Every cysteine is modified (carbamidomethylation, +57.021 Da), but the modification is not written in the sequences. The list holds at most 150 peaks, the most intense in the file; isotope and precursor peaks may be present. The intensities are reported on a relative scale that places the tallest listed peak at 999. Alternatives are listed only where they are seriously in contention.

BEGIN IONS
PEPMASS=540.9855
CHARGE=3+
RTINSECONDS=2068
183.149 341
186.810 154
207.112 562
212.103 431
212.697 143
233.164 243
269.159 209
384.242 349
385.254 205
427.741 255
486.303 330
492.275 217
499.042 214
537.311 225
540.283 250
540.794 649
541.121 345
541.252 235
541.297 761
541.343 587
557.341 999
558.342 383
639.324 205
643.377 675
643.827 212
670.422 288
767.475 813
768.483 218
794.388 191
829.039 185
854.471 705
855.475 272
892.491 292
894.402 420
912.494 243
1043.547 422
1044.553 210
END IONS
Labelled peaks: 385.254 y3 +PLR; 486.303 y4 +T; 557.341 y5 +A; 670.422 y6 +L; 767.475 y7 +P; 384.242 y7^2+; 643.377 b6; 854.471 b8 +PN; 427.741 b8^2+; 212.103 internal-PN; 558.342 y5 isotope; 768.483 y7 isotope; 855.475 b8 isotope
Possible peptides:
* KQVVSTPNPLATPLR 90%
Modified residues: none
Elemental formula: C72H125N21O21
Calculated mass: 1619.9359 Da
Explained intensity: 44%
Bonds covered: 6 of 14
Source protein: Putative pre-mRNA splicing protein (CTHT_0038140, G0S8A6)
Precursor neutral mass: 1619.935 Da

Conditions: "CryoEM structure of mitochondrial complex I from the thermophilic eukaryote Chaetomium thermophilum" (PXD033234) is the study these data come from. Organism: Thermochaetoides thermophila. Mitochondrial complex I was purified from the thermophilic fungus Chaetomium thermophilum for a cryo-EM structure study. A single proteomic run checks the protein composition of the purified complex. Sample details: material: purified mitochondrial complex I. enzyme=trypsin. Instrument: Orbitrap Fusion Lumos (fragmentation by HCD).